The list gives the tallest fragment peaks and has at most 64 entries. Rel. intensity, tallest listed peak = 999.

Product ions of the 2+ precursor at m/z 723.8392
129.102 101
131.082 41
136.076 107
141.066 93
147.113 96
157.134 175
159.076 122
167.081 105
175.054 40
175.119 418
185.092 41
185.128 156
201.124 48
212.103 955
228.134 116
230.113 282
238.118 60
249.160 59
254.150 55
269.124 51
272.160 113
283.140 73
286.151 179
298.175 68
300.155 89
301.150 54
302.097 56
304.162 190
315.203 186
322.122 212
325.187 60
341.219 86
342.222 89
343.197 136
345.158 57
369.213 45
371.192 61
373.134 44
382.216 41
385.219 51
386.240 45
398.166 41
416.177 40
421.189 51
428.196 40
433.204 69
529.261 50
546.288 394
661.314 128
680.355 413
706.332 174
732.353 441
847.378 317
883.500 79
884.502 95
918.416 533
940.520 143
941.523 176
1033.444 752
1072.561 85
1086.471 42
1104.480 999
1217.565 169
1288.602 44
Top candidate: ASALADADADLEER
How sure: 0.99
Elemental formula: C58H95N17O26; Calculated mass: 1445.6634 Da; Mass error: +0.3 ppm; Protein match: Charged multivesicular body protein 2a (CHMP2A, O43633); Position in protein: 202-215; Organism: Homo sapiens
Annotated peaks:
129.102 101 unknown
131.082 41 a2
136.076 107 unknown
141.066 93 b2-H2O
147.113 96 unknown
157.134 175 int AL-CO
159.076 122 b2
167.081 105 unknown
175.054 40 unknown
175.119 418 y1
185.092 41 unknown
185.128 156 int AL
201.124 48 unknown
212.103 955 b3-H2O
228.134 116 unknown
230.113 282 b3
238.118 60 unknown
249.160 59 unknown
254.150 55 int SAL-H2O
269.124 51 unknown
272.160 113 int SAL
283.140 73 unknown
286.151 179 y2-H2O
298.175 68 unknown
300.155 89 int LAD
301.150 54 unknown
302.097 56 int DAD
304.162 190 y2
315.203 186 a4
322.122 212 unknown
325.187 60 b4-H2O
341.219 86 unknown
342.222 89 unknown
343.197 136 b4
345.158 57 unknown
369.213 45 unknown
371.192 61 int ALAD
373.134 44 int ADAD
382.216 41 unknown
385.219 51 unknown
386.240 45 unknown
398.166 41 unknown
416.177 40 y3-NH3
421.189 51 unknown
428.196 40 unknown
433.204 69 y3
529.261 50 b6
546.288 394 y4
661.314 128 y5
680.355 413 unknown
706.332 174 unknown
732.353 441 y6
847.378 317 y7
883.500 79 unknown
884.502 95 unknown
918.416 533 y8
940.520 143 unknown
941.523 176 unknown
1033.444 752 y9
1072.561 85 unknown
1086.471 42 y10-H2O
1104.480 999 y10
1217.565 169 y11
1288.602 44 y12

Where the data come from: Derived from Homo sapiens. The sample: clinical group: histologically normal; time: adult; material: monocytes; extract: basic reversed-phase peptide fractionation; method: basic reversed-phase fractionation, LTQ Orbitrap Elite; fraction: 07. Which fragmentation method? HCD.